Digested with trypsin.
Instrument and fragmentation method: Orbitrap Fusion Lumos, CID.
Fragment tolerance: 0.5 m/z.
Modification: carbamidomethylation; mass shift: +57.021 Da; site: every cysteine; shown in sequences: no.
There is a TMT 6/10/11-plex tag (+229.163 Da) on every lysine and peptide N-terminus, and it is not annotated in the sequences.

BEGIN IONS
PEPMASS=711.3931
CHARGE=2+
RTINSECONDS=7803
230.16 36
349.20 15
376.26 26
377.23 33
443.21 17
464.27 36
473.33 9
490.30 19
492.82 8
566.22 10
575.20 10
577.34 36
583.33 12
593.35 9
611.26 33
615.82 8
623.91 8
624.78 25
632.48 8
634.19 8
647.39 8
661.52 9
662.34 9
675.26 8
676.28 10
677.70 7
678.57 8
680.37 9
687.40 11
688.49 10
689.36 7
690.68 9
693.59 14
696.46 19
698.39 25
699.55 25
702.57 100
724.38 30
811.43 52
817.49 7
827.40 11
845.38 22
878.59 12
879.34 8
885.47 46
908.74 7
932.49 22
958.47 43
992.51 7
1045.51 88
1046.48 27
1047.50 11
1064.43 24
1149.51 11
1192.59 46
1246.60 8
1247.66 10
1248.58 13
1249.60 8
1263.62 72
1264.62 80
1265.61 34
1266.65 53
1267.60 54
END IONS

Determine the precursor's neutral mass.
First m/z − 1.00728, then × 2: 1420.772 Da.

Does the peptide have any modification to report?
No modifications to list.

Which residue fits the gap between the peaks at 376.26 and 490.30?
The spacing of 114.04 matches asparagine (N), whose residue mass is 114.04.

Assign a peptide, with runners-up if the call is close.
FSFSFSNK, probability 0.99

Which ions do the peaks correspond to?
mz,ion
349.20,a1+
376.26,y1+
377.23,b1+
464.27,b2+
473.33,y2-NH3+
490.30,y2+
577.34,y3+
583.33,a3+
593.35,b3-H2O+
611.26,b3+
680.37,b4-H2O+
698.39,b4+
702.57,p-H2O++
724.38,y4+
811.43,y5+
817.49,a5+
827.40,b5-H2O+
845.38,b5+
932.49,b6+
958.47,y6+
1045.51,y7+

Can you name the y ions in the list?
y1, y2, y3, y4, y5, y6 and y7.